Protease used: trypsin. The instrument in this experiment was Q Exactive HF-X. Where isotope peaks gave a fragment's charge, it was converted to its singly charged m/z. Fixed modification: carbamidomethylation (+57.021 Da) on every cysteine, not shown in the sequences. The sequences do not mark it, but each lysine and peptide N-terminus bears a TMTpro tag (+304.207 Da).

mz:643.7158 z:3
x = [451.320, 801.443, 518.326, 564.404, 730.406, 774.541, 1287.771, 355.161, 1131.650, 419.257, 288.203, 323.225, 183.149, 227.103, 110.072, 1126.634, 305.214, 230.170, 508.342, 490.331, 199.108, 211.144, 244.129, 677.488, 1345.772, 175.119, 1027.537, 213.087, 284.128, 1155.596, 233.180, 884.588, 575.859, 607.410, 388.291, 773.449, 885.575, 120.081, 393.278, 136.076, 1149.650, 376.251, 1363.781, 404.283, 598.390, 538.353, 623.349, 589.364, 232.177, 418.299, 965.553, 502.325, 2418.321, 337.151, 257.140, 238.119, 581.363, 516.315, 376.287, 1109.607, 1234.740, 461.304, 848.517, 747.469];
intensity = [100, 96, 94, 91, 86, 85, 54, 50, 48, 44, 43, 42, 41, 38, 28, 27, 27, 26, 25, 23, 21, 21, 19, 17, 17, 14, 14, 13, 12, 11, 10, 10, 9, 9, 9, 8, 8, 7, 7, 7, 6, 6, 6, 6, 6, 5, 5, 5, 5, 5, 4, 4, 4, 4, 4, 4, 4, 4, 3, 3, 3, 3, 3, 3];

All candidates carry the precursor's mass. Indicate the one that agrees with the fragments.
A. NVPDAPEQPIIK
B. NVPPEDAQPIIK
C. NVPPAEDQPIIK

Choice A, NVPDAPEQPIIK.

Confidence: 99%
Assigned peaks: y1 = 451.320; y2 = 564.404; y3 = 677.488; y4 = 774.541; b1 = 419.257; b2 = 518.326; b4 = 730.406; b5 = 801.443; b7 = 1027.537; b8 = 1155.596; y5-NH3 = 885.575; a2 = 490.331; a5 = 773.449; PI-CO internal = 183.149; PE-CO internal = 199.108; PI internal = 211.144; PD internal = 213.087; PE internal = 227.103; PEQ-H2O internal = 337.151; PEQ internal = 355.161; tag ion = 305.214